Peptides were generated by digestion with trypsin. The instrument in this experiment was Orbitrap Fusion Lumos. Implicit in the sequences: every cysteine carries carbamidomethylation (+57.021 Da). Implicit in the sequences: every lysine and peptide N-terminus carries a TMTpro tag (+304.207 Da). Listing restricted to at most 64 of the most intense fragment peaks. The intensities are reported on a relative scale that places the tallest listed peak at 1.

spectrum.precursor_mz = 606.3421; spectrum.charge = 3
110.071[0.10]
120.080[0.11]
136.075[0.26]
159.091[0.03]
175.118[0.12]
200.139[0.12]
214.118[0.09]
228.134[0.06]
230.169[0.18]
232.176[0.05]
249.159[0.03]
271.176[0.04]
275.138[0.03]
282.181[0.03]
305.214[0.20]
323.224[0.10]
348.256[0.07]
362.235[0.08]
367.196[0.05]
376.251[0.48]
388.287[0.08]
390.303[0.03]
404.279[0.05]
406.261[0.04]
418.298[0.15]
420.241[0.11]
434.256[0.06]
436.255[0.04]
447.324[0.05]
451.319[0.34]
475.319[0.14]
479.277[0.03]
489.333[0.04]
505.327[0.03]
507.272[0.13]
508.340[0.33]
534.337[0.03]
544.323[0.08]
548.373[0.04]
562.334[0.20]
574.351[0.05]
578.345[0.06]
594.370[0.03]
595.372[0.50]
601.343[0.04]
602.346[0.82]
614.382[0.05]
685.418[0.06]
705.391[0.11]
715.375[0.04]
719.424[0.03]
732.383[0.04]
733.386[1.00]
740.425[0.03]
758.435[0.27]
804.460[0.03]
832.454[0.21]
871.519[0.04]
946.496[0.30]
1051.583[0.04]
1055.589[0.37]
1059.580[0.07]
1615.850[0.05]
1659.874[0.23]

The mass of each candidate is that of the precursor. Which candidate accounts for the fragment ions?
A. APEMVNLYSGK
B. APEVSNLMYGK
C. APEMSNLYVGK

The answer is APEMVNLYSGK, option A.

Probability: 0.99
Ion assignments:
* 136.075 = imm(Y)
* 200.139 = internal NL-CO
* 214.118 = internal VN
* 228.134 = internal NL
* 305.214 = intact tag
* 348.256 = a1
* 376.251 = b1
* 451.319 = y1
* 508.340 = y2
* 574.351 = a3
* 578.345 = y3-NH3
* 595.372 = y3
* 602.346 = b3
* 705.391 = a4
* 715.375 = b4-H2O
* 733.386 = b4
* 740.425 = y4-H2O
* 758.435 = y4
* 804.460 = a5
* 832.454 = b5
* 871.519 = y5
* 946.496 = b6
* 1059.580 = b7